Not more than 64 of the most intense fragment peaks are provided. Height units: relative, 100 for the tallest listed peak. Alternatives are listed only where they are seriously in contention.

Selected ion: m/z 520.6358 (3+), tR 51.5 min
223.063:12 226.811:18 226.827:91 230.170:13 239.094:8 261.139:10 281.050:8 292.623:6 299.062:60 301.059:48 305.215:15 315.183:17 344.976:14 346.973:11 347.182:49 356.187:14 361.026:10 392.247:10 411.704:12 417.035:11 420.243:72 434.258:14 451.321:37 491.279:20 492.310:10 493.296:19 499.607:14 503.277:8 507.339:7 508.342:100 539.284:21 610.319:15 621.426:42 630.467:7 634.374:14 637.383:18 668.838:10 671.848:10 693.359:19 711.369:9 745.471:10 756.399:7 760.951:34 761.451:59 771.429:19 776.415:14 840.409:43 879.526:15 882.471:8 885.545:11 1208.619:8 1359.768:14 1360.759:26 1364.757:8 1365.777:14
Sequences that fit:
1) [TMTpro]-SM[Oxidation]ATEVIGK[TMTpro] [99%]
Mods: a TMTpro tag on the N-terminus, oxidation on M2 and a TMTpro tag on K9; Bond coverage: 8 of 8; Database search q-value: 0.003; From protein: Methyl-accepting chemotaxis protein (Bd3092, Q6MIQ9); Taxon: Bdellovibrio bacteriovorus; Precursor neutral mass: 1558.886 Da; Residues the ladder does not order: none
Peak assignments:
305.215: whole tag
392.247: b1+
451.321: y1+
508.342: y2+
539.284: b2+
610.319: b3+
621.426: y3+
693.359: b4-H2O+
711.369: b4+
776.415: b5-CH4SO+
840.409: b5+

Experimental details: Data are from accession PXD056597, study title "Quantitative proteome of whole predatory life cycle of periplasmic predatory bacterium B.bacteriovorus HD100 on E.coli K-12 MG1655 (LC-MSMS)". This sample is of Bdellovibrio bacteriovorus HD100 origin. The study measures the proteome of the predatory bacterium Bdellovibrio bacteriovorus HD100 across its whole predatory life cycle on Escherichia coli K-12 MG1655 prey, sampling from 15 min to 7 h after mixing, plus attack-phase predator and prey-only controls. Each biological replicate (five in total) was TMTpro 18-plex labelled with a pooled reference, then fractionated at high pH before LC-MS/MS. Experimental condition: strain: HD100 and K-12 MG1655; material: cell pellet; genotype: wild type; medium: Ca/HEPES buffer. Proteins were cut into peptides with trypsin. Instrument used: Orbitrap Fusion Lumos.